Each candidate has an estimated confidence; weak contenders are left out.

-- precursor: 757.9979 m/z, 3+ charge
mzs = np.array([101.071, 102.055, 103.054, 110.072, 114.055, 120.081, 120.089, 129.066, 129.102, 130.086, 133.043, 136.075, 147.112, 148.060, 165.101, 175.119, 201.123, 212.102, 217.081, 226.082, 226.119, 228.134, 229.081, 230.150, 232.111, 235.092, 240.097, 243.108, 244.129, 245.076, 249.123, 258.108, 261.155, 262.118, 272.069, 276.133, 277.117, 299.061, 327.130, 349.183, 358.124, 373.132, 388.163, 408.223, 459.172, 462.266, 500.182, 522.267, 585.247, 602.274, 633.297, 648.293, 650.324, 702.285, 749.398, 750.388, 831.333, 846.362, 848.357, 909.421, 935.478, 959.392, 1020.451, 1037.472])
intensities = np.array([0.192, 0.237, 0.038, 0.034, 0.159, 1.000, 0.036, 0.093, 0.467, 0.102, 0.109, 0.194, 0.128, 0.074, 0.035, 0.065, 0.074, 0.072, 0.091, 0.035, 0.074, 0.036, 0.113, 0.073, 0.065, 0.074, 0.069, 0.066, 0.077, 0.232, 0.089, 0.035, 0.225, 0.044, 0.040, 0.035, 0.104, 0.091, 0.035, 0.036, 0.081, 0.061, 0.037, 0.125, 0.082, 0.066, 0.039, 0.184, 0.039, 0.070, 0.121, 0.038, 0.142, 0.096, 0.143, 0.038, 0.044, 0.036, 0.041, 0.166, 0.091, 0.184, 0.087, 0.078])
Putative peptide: (ac)-ADETKDEQFEQC(cam)VQNFNK (prob. 0.99)
Modifications: acetylation on the N-terminus and carbamidomethylation on C12 | Theoretical neutral mass: 2270.9750 Da | Intensity explained: 77% | Neutral mass: 2270.972 Da
Identified fragments: 101.071 Imm-Q, 102.055 Imm-E, 114.055 b1, 120.081 Imm-F, 129.102 y1-H2O, 130.086 y1-NH3, 133.043 Imm-C(cam), 147.112 y1, 217.081 internal-DE-CO, 228.134 internal-VQ, 229.081 b2, 230.150 internal-TK, 240.097 internal-EQ-H2O, 243.108 internal-QN, 244.129 y2-NH3, 245.076 internal-DE, 249.123 internal-FE-CO, 258.108 internal-EQ, 261.155 y2, 262.118 internal-NF, 276.133 internal-QF, 277.117 internal-FE, 358.124 b3, 373.132 internal-DEQ, 388.163 internal-QC(cam)V, 408.223 y3, 459.172 b4, 522.267 y4, 633.297 y5-NH3, 648.293 y10-H2O++, 650.324 y5, 702.285 b6, 749.398 y6, 831.333 b7, 909.421 y7, 959.392 b8, 1020.451 y8-NH3, 1037.472 y8

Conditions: Taxon: Homo sapiens. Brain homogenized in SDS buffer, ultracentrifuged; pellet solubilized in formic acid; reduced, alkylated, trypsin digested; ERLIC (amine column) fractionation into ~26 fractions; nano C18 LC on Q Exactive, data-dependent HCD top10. The enzyme used for digestion was trypsin. Frag. method: HCD.